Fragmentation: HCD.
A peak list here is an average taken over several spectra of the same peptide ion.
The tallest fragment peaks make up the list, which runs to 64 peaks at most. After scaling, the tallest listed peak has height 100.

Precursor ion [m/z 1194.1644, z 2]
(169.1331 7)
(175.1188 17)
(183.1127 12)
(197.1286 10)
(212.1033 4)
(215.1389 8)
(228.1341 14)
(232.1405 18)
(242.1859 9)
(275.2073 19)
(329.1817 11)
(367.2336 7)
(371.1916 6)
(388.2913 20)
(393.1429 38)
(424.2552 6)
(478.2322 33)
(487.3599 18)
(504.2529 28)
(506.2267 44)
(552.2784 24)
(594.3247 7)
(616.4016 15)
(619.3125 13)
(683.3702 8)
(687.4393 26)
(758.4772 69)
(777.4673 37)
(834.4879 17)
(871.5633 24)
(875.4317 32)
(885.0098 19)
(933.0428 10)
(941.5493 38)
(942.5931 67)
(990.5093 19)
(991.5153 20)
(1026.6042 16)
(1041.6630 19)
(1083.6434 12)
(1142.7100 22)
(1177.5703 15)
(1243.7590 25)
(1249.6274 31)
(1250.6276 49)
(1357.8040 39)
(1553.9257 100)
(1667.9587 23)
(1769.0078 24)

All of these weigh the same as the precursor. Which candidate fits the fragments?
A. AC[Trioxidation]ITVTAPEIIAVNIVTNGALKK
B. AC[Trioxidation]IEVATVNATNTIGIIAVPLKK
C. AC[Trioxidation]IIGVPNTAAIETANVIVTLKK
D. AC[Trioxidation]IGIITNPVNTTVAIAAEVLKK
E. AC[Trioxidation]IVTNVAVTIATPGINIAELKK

Answer: D
Looking at matched b and y ions, we get 3 for A, 3 for B, 5 for C, 23 for D and 3 for E.

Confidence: 0.99
Peak annotations:
internal-PV-28: 169.1331
internal-PV: 197.1286
internal-NP: 212.1033
internal-IT: 215.1389
internal-LK: 242.1859
y(2): 275.2073
internal-ITN: 329.1817
internal-AAEV: 371.1916
y(3): 388.2913
b(4): 393.1429
a(5): 478.2322
y(4): 487.3599
b(5): 506.2267
y(5): 616.4016
b(6): 619.3125
y(6): 687.4393
y(7): 758.4772
y(15)^2: 777.4673
y(16)^2: 834.4879
y(8): 871.5633
y(17)^2: 885.0098
y(18)-17^2: 933.0428
y(18)^2: 941.5493
y(9): 942.5931
y(20)^2: 1026.6042
y(10): 1041.6630
y(11): 1142.7100
y(12): 1243.7590
y(13): 1357.8040
y(15): 1553.9257
y(16): 1667.9587
y(17): 1769.0078